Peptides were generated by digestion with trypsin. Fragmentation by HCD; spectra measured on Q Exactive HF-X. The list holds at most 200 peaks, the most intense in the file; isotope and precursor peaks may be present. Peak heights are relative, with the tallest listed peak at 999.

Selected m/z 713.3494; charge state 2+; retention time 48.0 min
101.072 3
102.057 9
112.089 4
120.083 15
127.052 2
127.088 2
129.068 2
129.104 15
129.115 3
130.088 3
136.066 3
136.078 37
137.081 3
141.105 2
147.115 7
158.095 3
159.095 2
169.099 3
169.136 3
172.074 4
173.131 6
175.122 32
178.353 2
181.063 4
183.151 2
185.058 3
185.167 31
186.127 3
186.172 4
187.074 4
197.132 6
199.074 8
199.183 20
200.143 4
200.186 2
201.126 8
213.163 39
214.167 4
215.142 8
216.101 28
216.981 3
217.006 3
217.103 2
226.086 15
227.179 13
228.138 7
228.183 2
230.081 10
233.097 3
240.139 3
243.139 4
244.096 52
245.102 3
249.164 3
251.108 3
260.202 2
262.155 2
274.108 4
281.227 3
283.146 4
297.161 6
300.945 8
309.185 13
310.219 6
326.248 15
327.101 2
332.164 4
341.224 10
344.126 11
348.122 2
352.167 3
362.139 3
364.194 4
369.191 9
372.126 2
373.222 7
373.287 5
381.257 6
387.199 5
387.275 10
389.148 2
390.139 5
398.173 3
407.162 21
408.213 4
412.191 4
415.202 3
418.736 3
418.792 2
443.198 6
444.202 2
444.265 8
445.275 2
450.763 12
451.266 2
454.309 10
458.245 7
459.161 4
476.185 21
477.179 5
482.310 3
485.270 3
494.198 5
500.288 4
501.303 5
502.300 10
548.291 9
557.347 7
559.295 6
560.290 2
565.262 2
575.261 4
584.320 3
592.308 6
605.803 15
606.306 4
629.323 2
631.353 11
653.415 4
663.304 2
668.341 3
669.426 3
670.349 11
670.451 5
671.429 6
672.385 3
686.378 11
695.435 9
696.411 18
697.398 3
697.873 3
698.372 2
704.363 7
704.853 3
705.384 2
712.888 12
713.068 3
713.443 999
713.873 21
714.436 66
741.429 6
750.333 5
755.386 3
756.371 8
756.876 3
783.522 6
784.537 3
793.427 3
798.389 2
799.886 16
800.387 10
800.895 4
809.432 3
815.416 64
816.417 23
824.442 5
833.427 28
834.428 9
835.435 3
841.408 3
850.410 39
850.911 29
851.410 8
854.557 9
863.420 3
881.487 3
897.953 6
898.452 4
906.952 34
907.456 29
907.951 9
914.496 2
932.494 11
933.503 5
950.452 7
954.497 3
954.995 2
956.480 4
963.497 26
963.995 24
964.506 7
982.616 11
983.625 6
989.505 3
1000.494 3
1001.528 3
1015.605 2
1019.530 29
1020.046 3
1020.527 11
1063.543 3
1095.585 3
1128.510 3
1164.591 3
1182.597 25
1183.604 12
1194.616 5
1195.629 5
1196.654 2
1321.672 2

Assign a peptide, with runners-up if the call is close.
1. NEYSVW(+15.99)EDLVR (confidence 0.90)

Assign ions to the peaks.
E immonium at 102.057 | R-NH3 immonium at 112.089 | R immonium at 129.115 | Y immonium at 136.078 | Y immonium+i at 137.081 | y1-NH3 at 158.095 | W immonium at 159.095 | y1 at 175.122 | a2 at 216.101 | a2+i at 217.103 | b2-H2O at 226.086 | b2 at 244.096 | b2+i at 245.102 | y3 at 387.275 | b3-H2O at 389.148 | b3-NH3 at 390.139 | b3 at 407.162 | y6-H2O^2 at 408.213 | b4-H2O at 476.185 | b4 at 494.198 | y4 at 502.300 | y5 at 631.353 | y6-H2O at 815.416 | y6-H2O+i at 816.417 | y6 at 833.427 | y6+i at 834.428 | y6+2i at 835.435 | y7 at 932.494 | y7+i at 933.503 | y8-H2O at 1001.528 | y8 at 1019.530 | y8+i at 1020.527 | y9-H2O at 1164.591 | y9 at 1182.597 | y9+i at 1183.604

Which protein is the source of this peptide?
Putative promiscuous peptidase/deacylase (BTBSAS_100030, A0A2X0S351, Brochothrix thermosphacta), residues 444 to 454 (not unique: other genes encoding it, 1).